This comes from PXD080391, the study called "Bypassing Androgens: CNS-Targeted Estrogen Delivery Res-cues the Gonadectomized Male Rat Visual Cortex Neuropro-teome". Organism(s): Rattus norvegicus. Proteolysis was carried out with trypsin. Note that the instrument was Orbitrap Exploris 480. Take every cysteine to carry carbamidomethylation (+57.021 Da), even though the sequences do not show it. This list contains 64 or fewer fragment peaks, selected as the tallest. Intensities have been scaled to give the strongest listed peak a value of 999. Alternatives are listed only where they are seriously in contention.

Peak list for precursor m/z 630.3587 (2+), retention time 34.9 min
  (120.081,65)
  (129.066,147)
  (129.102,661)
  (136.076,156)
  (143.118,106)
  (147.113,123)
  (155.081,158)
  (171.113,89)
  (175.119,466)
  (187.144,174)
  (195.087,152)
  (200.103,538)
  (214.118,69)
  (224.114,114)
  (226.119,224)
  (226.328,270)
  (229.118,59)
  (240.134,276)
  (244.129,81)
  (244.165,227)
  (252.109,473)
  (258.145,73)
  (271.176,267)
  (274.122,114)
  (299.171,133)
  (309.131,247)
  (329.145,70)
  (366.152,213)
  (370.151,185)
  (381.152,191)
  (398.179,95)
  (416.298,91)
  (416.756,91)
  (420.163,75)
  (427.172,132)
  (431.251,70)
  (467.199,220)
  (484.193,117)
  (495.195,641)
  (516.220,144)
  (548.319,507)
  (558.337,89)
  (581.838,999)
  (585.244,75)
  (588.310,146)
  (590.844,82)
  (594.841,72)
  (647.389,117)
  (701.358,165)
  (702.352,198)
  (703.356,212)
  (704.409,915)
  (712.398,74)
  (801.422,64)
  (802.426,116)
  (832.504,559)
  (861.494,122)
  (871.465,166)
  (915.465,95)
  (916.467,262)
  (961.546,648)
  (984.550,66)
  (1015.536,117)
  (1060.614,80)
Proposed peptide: AGAVEKGVPLYR, confident
Modifications: none; Chemical formula: C57H94N16O16; Calculated monoisotopic mass: 1258.7034 Da; Mass error: -0.4 ppm; Intensity explained: 35%; Bonds covered: 9 of 11; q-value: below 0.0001; Precursor neutral mass: 1258.703 Da
Ion assignments: y1 175.119; y4 548.319; y5 647.389; y6 704.409; y7 832.504; y7++ 416.756; y8 961.546; y9 1060.614; y11++ 594.841; b2 129.066; b3 200.103; b4 299.171; b8 712.398; a4 271.176; imm(Y) 136.076